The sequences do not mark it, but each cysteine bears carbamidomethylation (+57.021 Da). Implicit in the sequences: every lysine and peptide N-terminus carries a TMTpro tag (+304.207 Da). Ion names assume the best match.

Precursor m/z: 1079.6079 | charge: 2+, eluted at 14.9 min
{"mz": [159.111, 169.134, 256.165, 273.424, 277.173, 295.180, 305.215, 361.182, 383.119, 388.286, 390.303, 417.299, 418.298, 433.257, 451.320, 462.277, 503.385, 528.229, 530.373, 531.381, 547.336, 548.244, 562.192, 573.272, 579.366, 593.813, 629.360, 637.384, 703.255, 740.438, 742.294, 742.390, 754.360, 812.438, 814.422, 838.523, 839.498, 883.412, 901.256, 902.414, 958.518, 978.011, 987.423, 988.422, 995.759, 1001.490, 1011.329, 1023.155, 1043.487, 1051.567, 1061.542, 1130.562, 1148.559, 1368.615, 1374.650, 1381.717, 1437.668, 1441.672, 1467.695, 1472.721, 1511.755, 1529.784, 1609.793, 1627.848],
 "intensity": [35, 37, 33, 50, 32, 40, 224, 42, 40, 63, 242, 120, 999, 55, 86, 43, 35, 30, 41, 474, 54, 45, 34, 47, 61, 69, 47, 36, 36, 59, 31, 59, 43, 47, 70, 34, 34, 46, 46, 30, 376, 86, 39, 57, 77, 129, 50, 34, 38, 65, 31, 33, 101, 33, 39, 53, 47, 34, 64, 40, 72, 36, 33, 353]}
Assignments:
y1: 451.320
y3: 742.390
y4: 902.414
y5: 1001.490
y6: 1148.559
y11: 1627.848
y11^2: 814.422
b1: 418.298
b2: 531.381
a1: 390.303
a2: 503.385
cleaved tag: 305.215
Top hit: ILPPVSVFVCCMK (99%)
Calculated monoisotopic mass: 2157.2009 Da
Precursor mass error: +0.1 ppm
Bond coverage: 7 of 12
Source protein: Protein-arginine deiminase type-2 (PADI2, Q9Y2J8)
Position in protein: 303-315
Species: Homo sapiens
Precursor neutral mass: 2157.201 Da

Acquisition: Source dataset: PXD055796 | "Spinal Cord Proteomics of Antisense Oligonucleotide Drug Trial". The sample was sourced from Homo sapiens. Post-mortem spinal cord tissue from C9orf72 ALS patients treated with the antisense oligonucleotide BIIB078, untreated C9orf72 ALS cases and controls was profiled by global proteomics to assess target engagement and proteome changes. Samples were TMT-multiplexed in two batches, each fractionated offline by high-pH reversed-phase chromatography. Recorded for this sample: run type: fraction series; material: spinal cord tissue; extract: high-pH reversed-phase peptide fraction; fraction: 62. The protease here was trypsin. Instrument: Orbitrap Astral; fragmentation: HCD.